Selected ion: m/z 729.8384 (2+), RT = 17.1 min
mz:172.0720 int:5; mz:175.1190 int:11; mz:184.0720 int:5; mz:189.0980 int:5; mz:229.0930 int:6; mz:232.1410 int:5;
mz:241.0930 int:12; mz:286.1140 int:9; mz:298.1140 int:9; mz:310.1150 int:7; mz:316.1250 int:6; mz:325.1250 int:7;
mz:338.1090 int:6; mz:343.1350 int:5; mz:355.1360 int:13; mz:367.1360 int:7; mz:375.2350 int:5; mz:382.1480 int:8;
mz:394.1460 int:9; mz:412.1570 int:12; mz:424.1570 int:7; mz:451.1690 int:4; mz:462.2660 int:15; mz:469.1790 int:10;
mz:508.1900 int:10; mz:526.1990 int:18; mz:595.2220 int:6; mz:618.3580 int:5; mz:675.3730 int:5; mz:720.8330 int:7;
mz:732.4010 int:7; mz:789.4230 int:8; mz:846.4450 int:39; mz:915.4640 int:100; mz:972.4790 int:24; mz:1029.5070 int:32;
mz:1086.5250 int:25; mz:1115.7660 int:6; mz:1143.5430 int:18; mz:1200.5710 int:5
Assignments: 915.4640 is y8, 1029.5070 is y10, 1086.5250 is y11, 972.4790 is y9, 1143.5430 is y12, 175.1190 is y1, 720.8330 is parent-H2O++
Leading candidate: EGEGGGGAGQREAQR
Confidence: 90%
PTMs: none | Elemental formula: C55H91N23O24 | Calculated mass: 1457.6607 Da | Error: +1.0 ppm | Bond coverage: 6 of 14 | Order taken from the database: E1-E3, A8-Q14

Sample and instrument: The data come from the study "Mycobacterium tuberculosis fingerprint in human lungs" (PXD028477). Species listed for the study: Homo sapiens and Mycobacterium tuberculosis H37Rv. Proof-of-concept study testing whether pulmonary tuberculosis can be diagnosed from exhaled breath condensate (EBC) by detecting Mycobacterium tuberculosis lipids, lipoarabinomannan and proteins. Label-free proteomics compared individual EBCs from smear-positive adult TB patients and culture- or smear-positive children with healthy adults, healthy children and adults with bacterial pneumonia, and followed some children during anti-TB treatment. The sample: material: exhaled breath condensate; extract: total protein, trypsin digest. Cleavage enzyme: trypsin. Spectrometer: Q Exactive HF-X.